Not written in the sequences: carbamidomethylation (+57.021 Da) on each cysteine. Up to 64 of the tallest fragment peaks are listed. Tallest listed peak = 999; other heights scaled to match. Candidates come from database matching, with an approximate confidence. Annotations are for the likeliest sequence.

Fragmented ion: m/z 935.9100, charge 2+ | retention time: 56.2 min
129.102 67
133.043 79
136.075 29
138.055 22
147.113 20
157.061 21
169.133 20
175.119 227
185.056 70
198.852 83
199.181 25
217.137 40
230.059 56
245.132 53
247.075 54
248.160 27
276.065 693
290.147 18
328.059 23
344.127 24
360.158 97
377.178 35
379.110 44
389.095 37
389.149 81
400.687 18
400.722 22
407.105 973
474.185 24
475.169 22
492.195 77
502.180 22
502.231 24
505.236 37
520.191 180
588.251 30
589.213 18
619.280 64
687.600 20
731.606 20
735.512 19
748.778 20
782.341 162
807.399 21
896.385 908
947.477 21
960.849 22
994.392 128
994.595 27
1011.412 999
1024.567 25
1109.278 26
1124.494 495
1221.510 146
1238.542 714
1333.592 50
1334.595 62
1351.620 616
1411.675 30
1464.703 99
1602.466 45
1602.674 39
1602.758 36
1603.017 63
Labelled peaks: y1 +R = 175.119, y2 +D = 290.147, y3 +S = 377.178, y4 +Q = 505.236, y5 +N = 619.280, y6 +Y = 782.341, y7 +N = 896.385, y8 +N(deam) = 1011.412, y9 +L = 1124.494, y10 +N = 1238.542, y11 +L = 1351.620, y12 +L = 1464.703, b2 +CD = 276.065, b3 +M = 407.105, b4 +L = 520.191, y8-NH3 = 994.392, y10-NH3 = 1221.510, y11-NH3 = 1334.595, b3-H2O = 389.095, b4-H2O = 502.180, a1 = 133.043, a3 = 379.110, a4 = 492.195, internal-ML-CO = 217.137, internal-ML = 245.132, internal-DM = 247.075, internal-DML = 360.158, Imm-Y = 136.075
Potential peptides:
1. CDMLLNLN(deam)NYNQSDR, secure
Modified residues: deamidation on N8
Chemical formula: C75H119N23O29S2
Share of listed intensity explained: 86%
Cleavages seen: 13 of 14
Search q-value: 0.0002
Protein: Crp-related (G4V7B6)
Residues: 41-55
Neutral mass: 1869.805 Da
Order not fixed by the main ion series: C1-D2

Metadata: The biological material was derived from Schistosoma mansoni. Recorded for this sample: material: esophageal fragment; time: adult, 45 days after mouse infection. Proteins were proteolysed with trypsin.